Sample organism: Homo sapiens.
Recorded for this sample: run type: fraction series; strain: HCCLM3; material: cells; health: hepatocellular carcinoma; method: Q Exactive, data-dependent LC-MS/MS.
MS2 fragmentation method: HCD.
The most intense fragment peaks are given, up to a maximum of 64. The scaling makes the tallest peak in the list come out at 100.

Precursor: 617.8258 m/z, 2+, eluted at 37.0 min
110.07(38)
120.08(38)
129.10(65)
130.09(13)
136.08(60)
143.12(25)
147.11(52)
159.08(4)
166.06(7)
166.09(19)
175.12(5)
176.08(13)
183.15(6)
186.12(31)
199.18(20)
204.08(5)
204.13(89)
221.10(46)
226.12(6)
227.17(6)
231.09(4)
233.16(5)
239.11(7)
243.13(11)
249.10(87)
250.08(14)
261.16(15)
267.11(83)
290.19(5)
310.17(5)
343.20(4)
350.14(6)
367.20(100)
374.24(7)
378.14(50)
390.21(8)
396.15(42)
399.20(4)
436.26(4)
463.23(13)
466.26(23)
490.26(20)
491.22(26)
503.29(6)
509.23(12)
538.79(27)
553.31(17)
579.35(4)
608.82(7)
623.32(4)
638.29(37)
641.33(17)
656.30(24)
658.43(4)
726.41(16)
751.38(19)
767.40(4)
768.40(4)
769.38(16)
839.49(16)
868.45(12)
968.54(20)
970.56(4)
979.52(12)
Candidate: EHELFLVYGK - very high, 99%
Mods: none; Mass error: -1.9 ppm; Backbone bonds with an ion: 9 of 9; Protein's organism: Homo sapiens; Neutral mass: 1233.637 Da
Peak annotations:
110.07(38) <imm(H)>
120.08(38) <imm(F)>
129.10(65) <y1-H2O>
130.09(13) <y1-NH3>
136.08(60) <imm(Y)>
143.12(25) <unassigned>
147.11(52) <y1>
159.08(4) <unassigned>
166.06(7) <unassigned>
166.09(19) <unassigned>
175.12(5) <unassigned>
176.08(13) <unassigned>
183.15(6) <unassigned>
186.12(31) <y2-H2O>
199.18(20) <unassigned>
204.08(5) <unassigned>
204.13(89) <y2>
221.10(46) <unassigned>
226.12(6) <unassigned>
227.17(6) <unassigned>
231.09(4) <unassigned>
233.16(5) <int(LF-CO)>
239.11(7) <a2>
243.13(11) <int(EL)>
249.10(87) <b2-H2O>
250.08(14) <unassigned>
261.16(15) <int(LF)>
267.11(83) <b2>
290.19(5) <unassigned>
310.17(5) <unassigned>
343.20(4) <unassigned>
350.14(6) <unassigned>
367.20(100) <y3>
374.24(7) <int(LFL)>
378.14(50) <b3-H2O>
390.21(8) <unassigned>
396.15(42) <b3>
399.20(4) <unassigned>
436.26(4) <unassigned>
463.23(13) <unassigned>
466.26(23) <y4>
490.26(20) <unassigned>
491.22(26) <b4-H2O>
503.29(6) <int(ELFL)>
509.23(12) <b4>
538.79(27) <unassigned>
553.31(17) <y9++>
579.35(4) <y5>
608.82(7) <parent-H2O++>
623.32(4) <unassigned>
638.29(37) <b5-H2O>
641.33(17) <unassigned>
656.30(24) <b5>
658.43(4) <unassigned>
726.41(16) <y6>
751.38(19) <b6-H2O>
767.40(4) <unassigned>
768.40(4) <unassigned>
769.38(16) <b6>
839.49(16) <y7>
868.45(12) <b7>
968.54(20) <y8>
970.56(4) <unassigned>
979.52(12) <unassigned>